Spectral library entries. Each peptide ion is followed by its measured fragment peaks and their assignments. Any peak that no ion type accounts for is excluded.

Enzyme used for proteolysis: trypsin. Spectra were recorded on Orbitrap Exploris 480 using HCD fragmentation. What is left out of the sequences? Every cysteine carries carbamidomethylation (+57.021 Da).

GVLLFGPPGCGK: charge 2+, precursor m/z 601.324
* 120.0806 = 0.582 [imm(F)]
* 129.1022 = 1.000 [a2]
* 130.0861 = 0.271 [y1-NH3]
* 147.1130 = 0.536 [y1]
* 157.0972 = 0.284 [b2]
* 270.1812 = 0.765 [b3]
* 518.2382 = 0.323 [y5]
* 615.2915 = 0.977 [y6]
* 672.3101 = 0.846 [y7]
* 819.3815 = 0.772 [y8]
* 932.4651 = 0.227 [y9]
Match probability: 99%

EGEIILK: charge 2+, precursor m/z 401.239
* 129.1021 = 0.438 [y1-H2O]
* 130.0862 = 0.423 [y1-NH3]
* 147.1130 = 1.000 [y1]
* 169.0608 = 0.271 [b2-H2O]
* 260.1966 = 0.917 [y2]
* 298.1040 = 0.176 [b3-H2O]
* 373.2809 = 0.486 [y3]
* 486.3669 = 0.190 [y4]
Match probability: 98%

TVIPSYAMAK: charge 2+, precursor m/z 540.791
* 129.1019 = 0.089 [y1-H2O]
* 130.0870 = 0.042 [y1-NH3]
* 136.0762 = 0.092 [imm(Y)]
* 147.1135 = 0.082 [y1]
* 173.1286 = 1.000 [a2]
* 183.1129 = 0.065 [b2-H2O]
* 185.0921 = 0.041 [int. PS]
* 201.1233 = 0.949 [b2]
* 218.1499 = 0.072 [y2]
* 330.1456 = 0.039 [int. PSY-H2O]
* 348.1564 = 0.070 [int. PSY]
* 384.1919 = 0.241 [y7²⁺]
* 419.1924 = 0.173 [int. PSYA]
* 420.2247 = 0.072 [y4]
* 550.2350 = 0.091 [int. PSYAM]
* 583.2880 = 0.039 [y5]
* 670.3240 = 0.117 [y6]
* 767.3749 = 0.648 [y7]
* 880.4529 = 0.163 [y8]
Match probability: 99%

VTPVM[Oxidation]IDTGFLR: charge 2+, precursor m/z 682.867
* 120.0806 = 0.435 [imm(F)]
* 173.1286 = 0.650 [a2]
* 175.1190 = 0.432 [y1]
* 201.1234 = 0.615 [b2]
* 344.1636 = 0.547 [int. PVM[Oxidation]]
* 550.8074 = 0.323 [y10-CH4SO²⁺]
* 582.8071 = 0.938 [y10²⁺]
* 593.3415 = 0.586 [y5]
* 708.3665 = 0.662 [y6]
* 821.4510 = 0.787 [y7]
* 904.4883 = 0.820 [y8-CH4SO]
* 968.4868 = 1.000 [y8]
* 1003.5590 = 0.332 [y9-CH4SO]
* 1067.5529 = 0.247 [y9]
* 1100.6078 = 0.489 [y10-CH4SO]
* 1164.6056 = 0.326 [y10]
Match probability: 99%